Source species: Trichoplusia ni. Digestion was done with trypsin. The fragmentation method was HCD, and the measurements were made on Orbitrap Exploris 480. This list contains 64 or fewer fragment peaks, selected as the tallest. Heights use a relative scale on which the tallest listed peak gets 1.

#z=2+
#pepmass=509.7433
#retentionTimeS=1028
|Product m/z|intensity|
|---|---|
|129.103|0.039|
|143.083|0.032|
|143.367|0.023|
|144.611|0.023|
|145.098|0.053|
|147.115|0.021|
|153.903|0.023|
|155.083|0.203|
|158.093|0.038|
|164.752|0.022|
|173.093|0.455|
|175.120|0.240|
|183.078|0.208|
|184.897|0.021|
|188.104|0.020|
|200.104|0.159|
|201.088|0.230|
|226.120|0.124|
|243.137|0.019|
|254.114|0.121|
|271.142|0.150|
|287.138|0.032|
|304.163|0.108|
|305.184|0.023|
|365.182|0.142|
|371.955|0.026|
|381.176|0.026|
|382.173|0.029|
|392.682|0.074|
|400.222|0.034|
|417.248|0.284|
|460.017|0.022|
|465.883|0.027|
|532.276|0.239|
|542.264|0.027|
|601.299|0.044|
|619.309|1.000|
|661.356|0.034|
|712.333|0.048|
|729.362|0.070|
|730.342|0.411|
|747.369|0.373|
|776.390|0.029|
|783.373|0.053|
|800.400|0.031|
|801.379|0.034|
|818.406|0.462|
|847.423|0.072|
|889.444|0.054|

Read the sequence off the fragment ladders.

The precursor sits at m/z 509.7433 with charge 2+, so the neutral mass is 1017.472 Da.

From the C-terminus, the y series, with water plus one proton (19.018) as its origin:
y1 175.120: +156.102 = R
y2 304.163: +129.043 = E
y3 417.248: +113.085 = L/I
y4 532.276: +115.028 = D
y5 619.309: +87.033 = S
y6 747.369: +128.060 = Q
y7 818.406: +71.037 = A
y8 889.444: +71.038 = A
Between the last y ion and the whole peptide (MH+): 129.04 = E

Sequence matched: EAAQSDLER (theoretical mass 1017.473 Da). The mass differences alone cannot distinguish L from I.

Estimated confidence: very high
Annotation:
* 143.083 = AA internal
* 158.093 = y1-NH3
* 173.093 = a2
* 175.120 = y1
* 183.078 = b2-H2O
* 200.104 = AQ internal
* 201.088 = b2
* 243.137 = LE internal
* 254.114 = b3-H2O
* 271.142 = AAQ internal
* 287.138 = y2-NH3
* 304.163 = y2
* 365.182 = y6-H2O^2
* 382.173 = b4-H2O
* 400.222 = y3-NH3
* 417.248 = y3
* 532.276 = y4
* 601.299 = y5-H2O
* 619.309 = y5
* 729.362 = y6-H2O
* 730.342 = y6-NH3
* 747.369 = y6
* 800.400 = y7-H2O
* 801.379 = y7-NH3
* 818.406 = y7
* 889.444 = y8